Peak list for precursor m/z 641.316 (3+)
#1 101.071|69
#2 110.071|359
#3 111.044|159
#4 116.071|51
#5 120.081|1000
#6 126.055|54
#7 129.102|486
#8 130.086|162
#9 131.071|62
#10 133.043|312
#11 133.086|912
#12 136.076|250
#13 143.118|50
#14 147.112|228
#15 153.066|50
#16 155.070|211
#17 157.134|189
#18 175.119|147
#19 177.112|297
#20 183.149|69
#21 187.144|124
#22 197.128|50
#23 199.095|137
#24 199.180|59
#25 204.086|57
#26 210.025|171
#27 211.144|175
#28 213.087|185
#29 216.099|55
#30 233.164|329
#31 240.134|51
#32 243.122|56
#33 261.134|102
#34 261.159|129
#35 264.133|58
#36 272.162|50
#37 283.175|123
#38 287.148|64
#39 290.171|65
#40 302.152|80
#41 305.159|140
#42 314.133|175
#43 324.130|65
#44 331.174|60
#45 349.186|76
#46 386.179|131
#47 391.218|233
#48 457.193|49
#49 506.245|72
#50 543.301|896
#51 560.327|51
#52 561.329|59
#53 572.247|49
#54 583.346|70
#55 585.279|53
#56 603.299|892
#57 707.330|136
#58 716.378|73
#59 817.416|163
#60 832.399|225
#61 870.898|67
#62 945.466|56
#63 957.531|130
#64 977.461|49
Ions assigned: y1 (147.112), y2 (290.171), y3 (391.218), y4 (506.245), y5 (603.299), y5^2 (302.152), y6 (716.378), y7 (817.416), y8 (977.461), y12^2 (707.330), b2 (261.159), b7 (832.399), b8 (945.466), y1-H2O (129.102), y1-NH3 (130.086), y2-H2O (272.162), y5-H2O (585.279), a2 (233.164), int PDT (314.133), int HAD (324.130), int TFH (386.179), int PDTE[+14.0157] (457.193), imm H (110.071), imm F (120.081), imm C(cam) (133.043)
ID: LFTFHADIC[+57.0215]TLPDTE[+14.0157]K (0.90)
Elemental formula: C87H132N20O27S
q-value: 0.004
Species: Bos taurus
Precursor neutral mass: 1920.926 Da
Residues whose order the peaks leave open: L1-F2, T3-F4, H5-D7

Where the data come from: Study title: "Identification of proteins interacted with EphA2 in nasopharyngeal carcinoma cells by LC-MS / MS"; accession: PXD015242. The sample was sourced from Homo sapiens. Sample details: strain: 5-8F nasopharyngeal carcinoma cell line; material: cell lysate; health: nasopharyngeal carcinoma; extract: anti-EphA2 co-immunoprecipitate, SDS-PAGE in-gel tryptic digest. Proteins were cut into peptides with trypsin. The mass spectrometer used was Q Exactive, with HCD as the fragmentation method.